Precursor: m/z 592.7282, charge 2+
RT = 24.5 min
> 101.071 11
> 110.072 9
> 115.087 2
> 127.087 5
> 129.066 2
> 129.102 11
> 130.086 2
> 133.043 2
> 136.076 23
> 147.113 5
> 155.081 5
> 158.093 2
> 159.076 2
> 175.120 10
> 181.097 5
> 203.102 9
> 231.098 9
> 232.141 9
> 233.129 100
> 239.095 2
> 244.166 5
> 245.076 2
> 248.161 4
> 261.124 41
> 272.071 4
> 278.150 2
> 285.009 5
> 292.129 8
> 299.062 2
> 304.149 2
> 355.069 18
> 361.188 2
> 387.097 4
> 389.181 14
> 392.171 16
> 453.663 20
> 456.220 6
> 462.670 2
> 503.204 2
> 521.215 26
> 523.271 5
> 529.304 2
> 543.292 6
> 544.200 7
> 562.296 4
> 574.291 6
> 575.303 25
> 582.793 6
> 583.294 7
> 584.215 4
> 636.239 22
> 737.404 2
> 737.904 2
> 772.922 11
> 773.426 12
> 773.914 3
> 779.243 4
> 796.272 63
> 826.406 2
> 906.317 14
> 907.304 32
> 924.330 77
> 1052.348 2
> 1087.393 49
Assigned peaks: 175.120 y1 +R, 232.141 y2 +G, 392.171 y3 +C[Carbamidomethyl], 521.215 y4 +E, 636.239 y5 +D, 796.272 y6 +C[Carbamidomethyl], 924.330 y7 +Q, 462.670 y7²⁺, 1087.393 y8 +Y, 544.200 y8²⁺, 261.124 b2 +PY, 389.181 b3 +Q, 158.093 y1-NH3, 503.204 y4-H2O, 779.243 y6-NH3, 906.317 y7-H2O, 907.304 y7-NH3, 453.663 y7-H2O²⁺, 233.129 a2, 361.188 a3, 584.215 p-NH3²⁺, 245.076 internal DE, 292.129 internal YQ, 101.071 Imm-Q, 133.043 Imm-C(cam), 136.076 Imm-Y
Proposed peptides:
* PYQC[Carbamidomethyl]DEC[Carbamidomethyl]GR, 99%
Modifications: carbamidomethylation on C4 and carbamidomethylation on C7
Formula: C46H69N15O18S2
Error: +2.7 ppm
Cleavages seen: 8 of 8
Precursor neutral mass: 1183.442 Da

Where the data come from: Sample: Homo sapiens. Recorded for this sample: material: colorectal tissue, microdissected cells (FFPE); clinical group: adenoma. For digestion, trypsin was used. The peptide ions were fragmented by HCD.